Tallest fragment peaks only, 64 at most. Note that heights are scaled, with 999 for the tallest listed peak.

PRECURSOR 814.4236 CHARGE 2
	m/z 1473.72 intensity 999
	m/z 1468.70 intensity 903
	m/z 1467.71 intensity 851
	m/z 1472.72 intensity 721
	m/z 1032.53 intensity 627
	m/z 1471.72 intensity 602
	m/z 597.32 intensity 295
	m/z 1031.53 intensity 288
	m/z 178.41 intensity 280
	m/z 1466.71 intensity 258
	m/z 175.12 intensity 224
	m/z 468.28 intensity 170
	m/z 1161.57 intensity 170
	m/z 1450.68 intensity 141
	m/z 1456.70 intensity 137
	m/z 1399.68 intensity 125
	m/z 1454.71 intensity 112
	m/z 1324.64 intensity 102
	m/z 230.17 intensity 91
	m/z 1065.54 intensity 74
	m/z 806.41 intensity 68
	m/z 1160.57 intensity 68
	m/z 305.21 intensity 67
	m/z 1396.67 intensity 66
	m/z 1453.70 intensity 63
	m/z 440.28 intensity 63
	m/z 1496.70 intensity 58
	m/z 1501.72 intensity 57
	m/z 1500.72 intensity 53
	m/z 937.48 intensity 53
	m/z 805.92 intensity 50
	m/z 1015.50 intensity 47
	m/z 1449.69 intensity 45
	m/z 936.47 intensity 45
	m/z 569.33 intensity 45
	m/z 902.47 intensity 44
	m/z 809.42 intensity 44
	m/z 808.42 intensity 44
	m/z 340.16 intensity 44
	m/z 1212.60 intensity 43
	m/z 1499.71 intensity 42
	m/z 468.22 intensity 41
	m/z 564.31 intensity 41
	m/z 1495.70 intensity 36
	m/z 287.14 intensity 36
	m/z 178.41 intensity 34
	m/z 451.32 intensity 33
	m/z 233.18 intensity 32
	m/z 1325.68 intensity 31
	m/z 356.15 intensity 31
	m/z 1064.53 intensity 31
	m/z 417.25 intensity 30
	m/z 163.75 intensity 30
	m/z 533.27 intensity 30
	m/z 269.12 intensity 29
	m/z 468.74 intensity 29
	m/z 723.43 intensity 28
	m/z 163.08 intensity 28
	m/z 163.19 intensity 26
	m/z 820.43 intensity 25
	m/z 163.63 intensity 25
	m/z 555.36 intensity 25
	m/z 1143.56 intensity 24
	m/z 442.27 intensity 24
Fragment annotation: y1 +R 175.12 | y3 +LE 417.25 | y4 +F 564.31 | y6 +QQ 820.43 | y8 +PN 1031.53 | y9 +E 1160.57 | b1 +[TMTpro]-Y 468.28 | b2 +E 597.32 | b4 +PN 808.42 | b5 +Q 936.47 | b6 +Q 1064.53 | y2-NH3 287.14 | a1 440.28 | a2 569.33 | tag ion 305.21 | b4 isotope 809.42 | b5 isotope 937.48
Best match: [TMTpro]-YEPNQQFLER
Assignment confidence: almost certain, 99%
Mods: a TMTpro tag on the N-terminus | Formula: C67[13C]7H111N17[15N]2O22 | Calculated monoisotopic mass: 1626.8327 Da | Mass error: -0.0 ppm | Cleavages seen: 7 of 9 | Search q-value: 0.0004

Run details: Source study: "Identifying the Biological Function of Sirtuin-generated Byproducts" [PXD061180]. Source species: Homo sapiens. The peptides come from proteins digested with trypsin. Instrument: Orbitrap Fusion Lumos, HCD.